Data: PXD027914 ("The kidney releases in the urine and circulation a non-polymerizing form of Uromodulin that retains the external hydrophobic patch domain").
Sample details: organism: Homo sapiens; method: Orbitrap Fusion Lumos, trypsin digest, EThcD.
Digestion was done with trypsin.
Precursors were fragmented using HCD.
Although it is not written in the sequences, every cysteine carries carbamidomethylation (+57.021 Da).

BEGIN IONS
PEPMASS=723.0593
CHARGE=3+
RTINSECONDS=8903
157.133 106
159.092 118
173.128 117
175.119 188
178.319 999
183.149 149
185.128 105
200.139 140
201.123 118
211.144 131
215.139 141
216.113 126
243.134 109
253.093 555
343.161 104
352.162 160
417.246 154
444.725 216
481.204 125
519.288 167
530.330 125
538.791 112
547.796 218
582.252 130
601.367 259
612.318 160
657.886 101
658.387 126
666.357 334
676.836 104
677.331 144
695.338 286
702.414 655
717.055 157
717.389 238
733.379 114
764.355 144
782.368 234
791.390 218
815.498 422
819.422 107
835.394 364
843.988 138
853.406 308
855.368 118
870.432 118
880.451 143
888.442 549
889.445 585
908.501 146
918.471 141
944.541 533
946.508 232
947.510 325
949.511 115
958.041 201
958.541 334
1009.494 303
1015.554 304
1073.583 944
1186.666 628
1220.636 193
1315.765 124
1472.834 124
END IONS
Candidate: HDVETLSAKLEELTALLER (confidence 99%)
Theoretical neutral mass: 2166.1532 Da; Mass error: +1.3 ppm; Explained intensity: 64%; Bond coverage: 17 of 18; Order not shown by the fragments: L17-E18
Fragment ions: 1073.583 (y9), 702.414 (y6), 1186.666 (y10), 253.093 (b2), 944.541 (y8), 815.498 (y7), 835.394 (b8-18), 958.541 (y17^2 isotope), 853.406 (b8), 1015.554 (y18^2), 695.338 (b6), 601.367 (y5), 717.389 (prec-17^3), 782.368 (b7), 547.796 (b10^2), 958.041 (y17^2), 175.119 (y1), 352.162 (b3), 612.318 (b11^2), 717.055 (prec-18^3), 417.246 (y3), 908.501 (y16^2), 677.331 (b6-18), 764.355 (b7-18), 215.139 (internal TL), 200.139 (internal AK), 843.988 (y15^2), 582.252 (b5), 658.387 (y11^2 isotope), 530.330 (y4), 481.204 (b4), 1472.834 (y13), 201.123 (internal LS), 173.128 (internal LS-28), 733.379 (b13^2), 538.791 (b10-18^2), 243.134 (internal LE), 819.422 (b15^2), 157.133 (internal AL-28), 185.128 (internal AL), 676.836 (b12^2), 657.886 (y11^2)